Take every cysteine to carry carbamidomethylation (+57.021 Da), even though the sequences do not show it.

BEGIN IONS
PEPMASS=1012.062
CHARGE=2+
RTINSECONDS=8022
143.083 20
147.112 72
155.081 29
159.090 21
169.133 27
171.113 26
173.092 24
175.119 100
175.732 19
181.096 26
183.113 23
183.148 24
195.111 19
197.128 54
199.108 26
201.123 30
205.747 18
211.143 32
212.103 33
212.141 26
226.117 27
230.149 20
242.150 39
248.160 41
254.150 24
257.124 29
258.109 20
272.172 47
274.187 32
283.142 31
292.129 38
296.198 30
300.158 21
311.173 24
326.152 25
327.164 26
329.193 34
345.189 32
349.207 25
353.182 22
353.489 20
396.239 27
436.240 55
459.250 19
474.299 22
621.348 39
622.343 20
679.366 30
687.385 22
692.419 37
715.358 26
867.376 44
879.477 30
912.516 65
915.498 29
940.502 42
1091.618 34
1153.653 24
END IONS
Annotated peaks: 147.11 y1+, 183.11 b2-NH3+, 230.15 y2-H2O+, 248.16 y2+, 300.16 int(EAV), 345.19 b3-H2O+, 349.21 y3+, 436.24 y4+, 622.34 y6+, 679.37 y7+, 879.48 y9+, 1091.62 y11+
Proposed sequence: KAYQQLEAVLSLGSVSTTK
Probability: 90%
Modifications: none
Formula: C89H151N23O30
Calculated mass: 2022.0997 Da
Matched intensity: 22%
Cleavages seen: 8 of 18
Taxon: Chlamydomonas reinhardtii
Stretches of unproven order: K1-A8, V9-L10, S11-L12, S14-V15

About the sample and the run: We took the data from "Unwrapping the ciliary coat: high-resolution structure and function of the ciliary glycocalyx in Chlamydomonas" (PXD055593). Derived from Chlamydomonas reinhardtii. Cleavage enzyme: trypsin. The peptide ions were fragmented by HCD; the mass spectrometer was Q Exactive HF.